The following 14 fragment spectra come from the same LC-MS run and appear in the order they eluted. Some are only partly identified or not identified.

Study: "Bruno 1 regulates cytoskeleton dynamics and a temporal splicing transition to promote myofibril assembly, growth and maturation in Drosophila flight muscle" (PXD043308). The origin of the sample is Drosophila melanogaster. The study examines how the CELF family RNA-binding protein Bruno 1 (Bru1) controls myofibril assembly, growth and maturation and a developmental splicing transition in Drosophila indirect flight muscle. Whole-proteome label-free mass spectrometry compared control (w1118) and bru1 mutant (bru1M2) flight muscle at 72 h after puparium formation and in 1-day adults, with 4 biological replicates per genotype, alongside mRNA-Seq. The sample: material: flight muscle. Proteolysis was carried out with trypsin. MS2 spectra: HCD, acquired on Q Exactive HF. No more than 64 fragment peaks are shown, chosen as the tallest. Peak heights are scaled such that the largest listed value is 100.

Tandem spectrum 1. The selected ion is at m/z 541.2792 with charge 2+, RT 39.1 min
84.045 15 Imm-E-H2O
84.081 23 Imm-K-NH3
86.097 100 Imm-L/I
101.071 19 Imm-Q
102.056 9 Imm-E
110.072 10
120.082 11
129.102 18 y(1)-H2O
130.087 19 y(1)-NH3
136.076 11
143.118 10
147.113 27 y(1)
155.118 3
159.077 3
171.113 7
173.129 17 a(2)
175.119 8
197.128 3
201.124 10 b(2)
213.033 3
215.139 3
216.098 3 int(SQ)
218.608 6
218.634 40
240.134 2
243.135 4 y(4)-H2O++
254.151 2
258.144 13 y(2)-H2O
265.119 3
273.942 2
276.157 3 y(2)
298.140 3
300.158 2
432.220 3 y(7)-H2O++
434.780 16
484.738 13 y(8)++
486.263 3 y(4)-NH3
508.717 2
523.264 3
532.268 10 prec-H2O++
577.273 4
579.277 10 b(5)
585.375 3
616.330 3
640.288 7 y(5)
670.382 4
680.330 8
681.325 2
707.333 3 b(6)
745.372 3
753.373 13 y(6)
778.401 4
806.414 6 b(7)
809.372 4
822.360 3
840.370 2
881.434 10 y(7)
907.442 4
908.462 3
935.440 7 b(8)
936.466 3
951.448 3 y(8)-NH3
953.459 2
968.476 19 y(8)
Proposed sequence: LSQLDQVEK + a sodium ion in place of a proton (+21.982 Da) (site open)
Probability: 0.90

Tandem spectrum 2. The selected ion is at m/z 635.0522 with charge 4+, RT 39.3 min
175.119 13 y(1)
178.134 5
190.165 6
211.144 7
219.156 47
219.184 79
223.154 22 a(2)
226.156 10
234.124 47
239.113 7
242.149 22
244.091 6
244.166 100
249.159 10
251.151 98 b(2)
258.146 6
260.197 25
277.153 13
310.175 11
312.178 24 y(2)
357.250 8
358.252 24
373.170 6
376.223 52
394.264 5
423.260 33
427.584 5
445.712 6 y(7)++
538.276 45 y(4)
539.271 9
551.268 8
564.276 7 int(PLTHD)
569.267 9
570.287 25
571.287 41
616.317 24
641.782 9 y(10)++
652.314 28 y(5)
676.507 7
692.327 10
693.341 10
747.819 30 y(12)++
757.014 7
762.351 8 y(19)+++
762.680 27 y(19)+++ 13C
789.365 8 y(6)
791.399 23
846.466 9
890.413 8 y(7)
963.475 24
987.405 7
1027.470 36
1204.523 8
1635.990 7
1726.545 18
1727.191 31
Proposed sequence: LHPLTHDQVPDNYDTHNPEHR at M+2
Probability: 0.90

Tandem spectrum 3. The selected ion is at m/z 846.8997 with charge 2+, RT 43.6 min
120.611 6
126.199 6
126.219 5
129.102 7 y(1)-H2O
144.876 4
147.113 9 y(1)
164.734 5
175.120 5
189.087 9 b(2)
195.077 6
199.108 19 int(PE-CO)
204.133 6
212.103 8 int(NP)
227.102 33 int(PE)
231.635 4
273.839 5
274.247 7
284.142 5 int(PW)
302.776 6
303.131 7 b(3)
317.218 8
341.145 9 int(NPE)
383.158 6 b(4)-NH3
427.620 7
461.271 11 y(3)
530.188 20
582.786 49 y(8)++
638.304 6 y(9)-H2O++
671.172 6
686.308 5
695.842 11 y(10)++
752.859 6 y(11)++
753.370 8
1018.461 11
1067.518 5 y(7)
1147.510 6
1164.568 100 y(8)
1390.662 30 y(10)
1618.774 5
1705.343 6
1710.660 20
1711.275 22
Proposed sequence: TSNPEPWQEYK(+57.02)EK
Probability: 0.60
Other contenders: TSNPEPWQEYKE(+57.02)K (confidence 0.10); none of these (confidence 0.30)

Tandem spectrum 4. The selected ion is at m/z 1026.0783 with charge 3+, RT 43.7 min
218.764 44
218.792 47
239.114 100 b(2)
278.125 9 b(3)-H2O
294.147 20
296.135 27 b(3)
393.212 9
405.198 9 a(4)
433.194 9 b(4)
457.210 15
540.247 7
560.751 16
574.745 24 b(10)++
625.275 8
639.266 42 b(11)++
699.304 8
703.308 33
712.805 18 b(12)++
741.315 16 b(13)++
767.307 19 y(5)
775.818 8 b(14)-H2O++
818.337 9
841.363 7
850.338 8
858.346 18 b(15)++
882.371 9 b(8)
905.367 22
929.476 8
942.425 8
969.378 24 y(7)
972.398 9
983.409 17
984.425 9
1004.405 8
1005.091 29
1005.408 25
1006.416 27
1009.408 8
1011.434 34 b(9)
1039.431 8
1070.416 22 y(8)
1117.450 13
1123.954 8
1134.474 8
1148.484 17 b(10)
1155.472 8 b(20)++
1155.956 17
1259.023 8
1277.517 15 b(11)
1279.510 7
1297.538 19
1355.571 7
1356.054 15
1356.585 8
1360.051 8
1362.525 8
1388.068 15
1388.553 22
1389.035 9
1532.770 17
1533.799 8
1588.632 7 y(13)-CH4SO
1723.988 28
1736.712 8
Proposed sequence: THGHGQTYEHEFGSM(+15.99)YQTSDYMYM(+31.99)K
Probability: 0.50
Other contenders: THGHGQTYEHEFGSM(+15.99)YQTSDYM(+31.99)YMK (confidence 0.40)

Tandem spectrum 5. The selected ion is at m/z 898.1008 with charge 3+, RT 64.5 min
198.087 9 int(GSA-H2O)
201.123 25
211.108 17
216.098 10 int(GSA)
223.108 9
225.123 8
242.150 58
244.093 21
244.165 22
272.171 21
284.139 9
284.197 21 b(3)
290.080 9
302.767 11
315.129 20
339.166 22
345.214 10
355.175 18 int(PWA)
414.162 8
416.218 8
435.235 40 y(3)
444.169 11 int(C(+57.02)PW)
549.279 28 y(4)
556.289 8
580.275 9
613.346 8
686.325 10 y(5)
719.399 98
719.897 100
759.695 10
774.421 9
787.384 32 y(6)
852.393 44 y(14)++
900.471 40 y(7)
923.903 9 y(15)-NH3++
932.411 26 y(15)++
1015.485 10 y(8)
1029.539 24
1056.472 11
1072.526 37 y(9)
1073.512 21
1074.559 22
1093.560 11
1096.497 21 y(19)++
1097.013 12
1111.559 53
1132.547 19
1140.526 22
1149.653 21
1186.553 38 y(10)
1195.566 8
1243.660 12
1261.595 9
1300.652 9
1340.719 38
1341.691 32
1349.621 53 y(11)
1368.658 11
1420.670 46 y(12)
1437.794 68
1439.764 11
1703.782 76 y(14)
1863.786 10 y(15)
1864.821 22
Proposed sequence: GILQSGSAIC(+57.02)PWAYNGDITHNPYR at M+2
Probability: 0.98

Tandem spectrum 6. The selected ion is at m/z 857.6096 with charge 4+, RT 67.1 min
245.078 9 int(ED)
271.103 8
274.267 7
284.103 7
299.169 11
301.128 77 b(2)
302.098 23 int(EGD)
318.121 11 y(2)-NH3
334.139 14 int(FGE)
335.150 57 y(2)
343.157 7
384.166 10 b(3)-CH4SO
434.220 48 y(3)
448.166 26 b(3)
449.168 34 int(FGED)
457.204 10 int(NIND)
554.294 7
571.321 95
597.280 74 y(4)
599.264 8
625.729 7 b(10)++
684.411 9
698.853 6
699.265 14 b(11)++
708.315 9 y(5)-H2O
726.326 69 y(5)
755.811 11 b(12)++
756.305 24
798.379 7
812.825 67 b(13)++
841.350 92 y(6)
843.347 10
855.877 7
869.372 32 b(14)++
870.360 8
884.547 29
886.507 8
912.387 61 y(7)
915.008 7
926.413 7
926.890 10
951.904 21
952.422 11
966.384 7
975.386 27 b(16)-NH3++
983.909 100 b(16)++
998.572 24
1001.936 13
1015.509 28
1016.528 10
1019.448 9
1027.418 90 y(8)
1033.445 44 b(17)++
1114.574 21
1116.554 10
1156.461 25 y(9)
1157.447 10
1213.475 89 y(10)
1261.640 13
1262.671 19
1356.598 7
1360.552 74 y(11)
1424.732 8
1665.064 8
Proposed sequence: YHM(+15.99)YSEGDNHFLNINDVFGEDADEYVC(+57.02)R at M+2
Probability: 0.99

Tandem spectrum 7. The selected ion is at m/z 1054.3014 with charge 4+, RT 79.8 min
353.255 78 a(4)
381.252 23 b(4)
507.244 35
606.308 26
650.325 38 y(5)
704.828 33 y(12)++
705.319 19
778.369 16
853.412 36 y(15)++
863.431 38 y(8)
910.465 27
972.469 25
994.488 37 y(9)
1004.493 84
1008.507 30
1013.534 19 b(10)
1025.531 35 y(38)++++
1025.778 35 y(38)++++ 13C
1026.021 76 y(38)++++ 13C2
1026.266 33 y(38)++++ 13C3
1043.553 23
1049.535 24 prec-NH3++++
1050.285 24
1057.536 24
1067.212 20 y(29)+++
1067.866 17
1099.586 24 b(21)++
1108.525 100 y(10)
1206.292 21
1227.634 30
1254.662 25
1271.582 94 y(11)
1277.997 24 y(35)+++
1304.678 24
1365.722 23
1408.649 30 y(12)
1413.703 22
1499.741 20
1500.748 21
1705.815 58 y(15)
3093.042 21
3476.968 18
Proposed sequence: LPGISETAMIFAGVDVTREPIPVLPTVHYNMGGVPTNYR at M+2
Probability: 0.90

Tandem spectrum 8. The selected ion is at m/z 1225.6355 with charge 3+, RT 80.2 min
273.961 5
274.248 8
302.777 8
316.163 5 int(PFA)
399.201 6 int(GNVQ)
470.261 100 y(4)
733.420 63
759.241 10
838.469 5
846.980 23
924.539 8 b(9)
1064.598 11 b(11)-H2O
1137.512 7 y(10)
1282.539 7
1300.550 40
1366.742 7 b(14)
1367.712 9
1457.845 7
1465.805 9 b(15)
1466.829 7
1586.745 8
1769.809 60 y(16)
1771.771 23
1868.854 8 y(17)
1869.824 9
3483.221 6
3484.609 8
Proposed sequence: IPLVETGTLGTLGNVQVIVPFATESYSSSQDPPEK at M+1
Probability: 0.60
Other contenders: none of these (confidence 0.40)

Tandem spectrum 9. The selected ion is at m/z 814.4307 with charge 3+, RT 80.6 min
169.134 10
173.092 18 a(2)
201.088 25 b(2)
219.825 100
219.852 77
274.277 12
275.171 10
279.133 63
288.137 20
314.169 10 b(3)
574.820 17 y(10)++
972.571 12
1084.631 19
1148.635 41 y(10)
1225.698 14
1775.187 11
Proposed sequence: AELATDEYLALTPVM(+15.99)EGFVILK at M+2
Probability: 0.60
Other contenders: none of these (confidence 0.40)

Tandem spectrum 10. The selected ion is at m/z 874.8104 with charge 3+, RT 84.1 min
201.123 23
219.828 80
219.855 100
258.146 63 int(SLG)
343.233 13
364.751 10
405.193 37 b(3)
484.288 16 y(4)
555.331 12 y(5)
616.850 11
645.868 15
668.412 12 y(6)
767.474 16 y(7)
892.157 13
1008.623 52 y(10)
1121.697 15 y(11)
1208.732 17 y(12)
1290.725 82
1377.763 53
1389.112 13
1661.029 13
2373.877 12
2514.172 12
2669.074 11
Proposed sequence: FAWVTLTTNDTYSLGALVLAHSLK at M+1
Probability: 0.85
Other contenders: none of these (confidence 0.15)

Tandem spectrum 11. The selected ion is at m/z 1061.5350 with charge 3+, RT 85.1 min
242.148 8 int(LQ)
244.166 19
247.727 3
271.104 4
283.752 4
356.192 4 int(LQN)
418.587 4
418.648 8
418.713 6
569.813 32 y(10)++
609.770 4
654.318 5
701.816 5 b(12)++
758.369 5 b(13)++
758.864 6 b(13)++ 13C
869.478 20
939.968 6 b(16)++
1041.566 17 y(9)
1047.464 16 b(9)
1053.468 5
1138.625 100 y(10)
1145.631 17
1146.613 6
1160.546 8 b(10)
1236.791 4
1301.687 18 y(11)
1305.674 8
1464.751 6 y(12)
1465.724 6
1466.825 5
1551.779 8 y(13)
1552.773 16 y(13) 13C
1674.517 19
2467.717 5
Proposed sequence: ANDHEGFYLLQNLLSYYPPAEIQTNLR at M+3
Probability: 0.90

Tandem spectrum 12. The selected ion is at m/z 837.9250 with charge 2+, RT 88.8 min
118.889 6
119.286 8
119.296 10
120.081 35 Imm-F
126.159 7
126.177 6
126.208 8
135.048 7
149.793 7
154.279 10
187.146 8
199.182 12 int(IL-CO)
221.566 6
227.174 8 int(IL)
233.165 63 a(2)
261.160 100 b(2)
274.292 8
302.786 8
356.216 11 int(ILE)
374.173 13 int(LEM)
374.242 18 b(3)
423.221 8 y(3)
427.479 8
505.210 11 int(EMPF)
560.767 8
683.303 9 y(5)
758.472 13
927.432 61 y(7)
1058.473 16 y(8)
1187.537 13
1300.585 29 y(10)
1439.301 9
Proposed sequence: LFILEMPFEMFEK at M+1
Probability: 0.99

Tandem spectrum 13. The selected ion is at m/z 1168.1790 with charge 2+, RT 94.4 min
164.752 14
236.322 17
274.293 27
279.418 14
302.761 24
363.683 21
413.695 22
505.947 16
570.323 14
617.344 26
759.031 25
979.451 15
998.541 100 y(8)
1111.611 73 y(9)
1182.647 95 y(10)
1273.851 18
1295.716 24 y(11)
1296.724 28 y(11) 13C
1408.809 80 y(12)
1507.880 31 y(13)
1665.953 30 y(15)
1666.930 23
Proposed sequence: VAGTNLLSAVLIALPQDLLQER at M+1
Probability: 0.90

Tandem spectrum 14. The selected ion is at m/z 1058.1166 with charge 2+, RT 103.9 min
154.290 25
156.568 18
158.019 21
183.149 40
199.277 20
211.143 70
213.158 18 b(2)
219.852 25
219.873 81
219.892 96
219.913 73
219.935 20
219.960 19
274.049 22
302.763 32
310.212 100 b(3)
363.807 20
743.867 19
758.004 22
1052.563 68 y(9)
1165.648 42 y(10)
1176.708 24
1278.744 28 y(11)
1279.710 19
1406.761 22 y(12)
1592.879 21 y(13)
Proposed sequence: VLPIVWQLLTQIAETYVK at M+1
Probability: 0.90